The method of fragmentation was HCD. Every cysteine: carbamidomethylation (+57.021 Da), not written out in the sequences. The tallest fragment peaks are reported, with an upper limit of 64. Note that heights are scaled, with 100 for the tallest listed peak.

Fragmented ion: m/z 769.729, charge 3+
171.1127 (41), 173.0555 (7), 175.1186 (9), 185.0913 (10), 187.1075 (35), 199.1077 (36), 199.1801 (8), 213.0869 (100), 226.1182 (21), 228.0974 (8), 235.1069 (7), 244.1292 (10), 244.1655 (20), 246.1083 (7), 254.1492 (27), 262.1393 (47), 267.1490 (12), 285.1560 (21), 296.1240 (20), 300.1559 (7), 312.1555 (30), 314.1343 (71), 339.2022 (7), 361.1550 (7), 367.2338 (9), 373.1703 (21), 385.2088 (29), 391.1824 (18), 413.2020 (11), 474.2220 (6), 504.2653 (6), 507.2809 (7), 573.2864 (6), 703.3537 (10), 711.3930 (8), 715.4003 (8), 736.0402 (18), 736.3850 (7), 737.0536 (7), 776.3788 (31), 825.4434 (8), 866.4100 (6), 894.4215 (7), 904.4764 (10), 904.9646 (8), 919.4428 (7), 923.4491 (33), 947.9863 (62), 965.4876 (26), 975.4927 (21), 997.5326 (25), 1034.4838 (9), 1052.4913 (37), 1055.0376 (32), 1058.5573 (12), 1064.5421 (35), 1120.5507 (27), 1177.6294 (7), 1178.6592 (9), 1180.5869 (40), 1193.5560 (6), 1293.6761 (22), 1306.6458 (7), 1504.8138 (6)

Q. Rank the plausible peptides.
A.
  TPDVSSALDKLKEFGNTLEDK (very strong, 99%)

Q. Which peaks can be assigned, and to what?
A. 171.1127 = a2 | 185.0913 = int(PD-CO) | 187.1075 = int(VS) | 199.1077 = b2 | 213.0869 = int(PD) | 228.0974 = int(SSA-H2O) | 244.1292 = y2-H2O | 246.1083 = int(SSA) | 262.1393 = y2 | 296.1240 = b3-H2O | 300.1559 = int(ALD) | 312.1555 = int(PDV) | 314.1343 = b3 | 373.1703 = y3-H2O | 385.2088 = a4 | 391.1824 = y3 | 413.2020 = b4 | 504.2653 = y4 | 711.3930 = y12 2+ | 776.3788 = y7 | 825.4434 = y14 2+ | 904.4764 = y16 2+ | 923.4491 = y8 | 947.9863 = y17 2+ | 997.5326 = y18 2+ | 1034.4838 = y9-H2O | 1052.4913 = y9 | 1055.0376 = y19 2+ | 1180.5869 = y10 | 1293.6761 = y11